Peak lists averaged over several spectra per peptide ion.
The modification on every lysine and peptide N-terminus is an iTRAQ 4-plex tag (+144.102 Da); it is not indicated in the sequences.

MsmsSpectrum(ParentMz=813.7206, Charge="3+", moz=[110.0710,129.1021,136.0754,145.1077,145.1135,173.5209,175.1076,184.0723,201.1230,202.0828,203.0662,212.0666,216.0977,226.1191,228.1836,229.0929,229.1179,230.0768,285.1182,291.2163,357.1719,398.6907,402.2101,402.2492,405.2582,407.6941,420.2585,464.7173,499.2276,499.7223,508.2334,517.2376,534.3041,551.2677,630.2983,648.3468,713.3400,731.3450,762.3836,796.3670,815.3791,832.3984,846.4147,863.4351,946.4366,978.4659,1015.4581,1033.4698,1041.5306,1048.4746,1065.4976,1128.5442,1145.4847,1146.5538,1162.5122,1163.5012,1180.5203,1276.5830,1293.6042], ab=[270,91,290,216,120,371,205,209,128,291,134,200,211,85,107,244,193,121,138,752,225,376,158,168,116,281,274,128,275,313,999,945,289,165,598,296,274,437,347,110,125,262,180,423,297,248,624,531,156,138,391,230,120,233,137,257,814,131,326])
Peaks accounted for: cleaved tag (145.1077), internal NS-H2O (184.0723), internal SL (201.1230), internal NS (202.0828), internal DS (203.0662), internal NT (216.0977), internal NN (229.0929), internal ID (229.1179), y1 (291.2163), b2 (402.2101), y2-H2O (402.2492), y2 (420.2585), b3-NH3 (499.2276), y3 (534.3041), b4 (630.2983), y4 (648.3468), b5-H2O (713.3400), b5 (731.3450), y5 (762.3836), b6-NH3 (815.3791), b6 (832.3984), y6-NH3 (846.4147), y6 (863.4351), b7 (946.4366), y7 (978.4659), b8-H2O (1015.4581), b8 (1033.4698), y8-NH3 (1048.4746), y8 (1065.4976), b9-H2O (1128.5442), b9 (1146.5538), y9-H2O (1162.5122), y9-NH3 (1163.5012), y9 (1180.5203), y10-NH3 (1276.5830), y10 (1293.6042)
Suggested sequence: EQNNTTNSLIDSDTNNNEK
Confidence in the match: 99%
Mods: only the fixed ones | Theoretical neutral mass: 2438.1401 Da | Order not shown by the fragments: E1-Q2

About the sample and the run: Sample organism: Plasmodium falciparum. MS/MS fragmentation: HCD.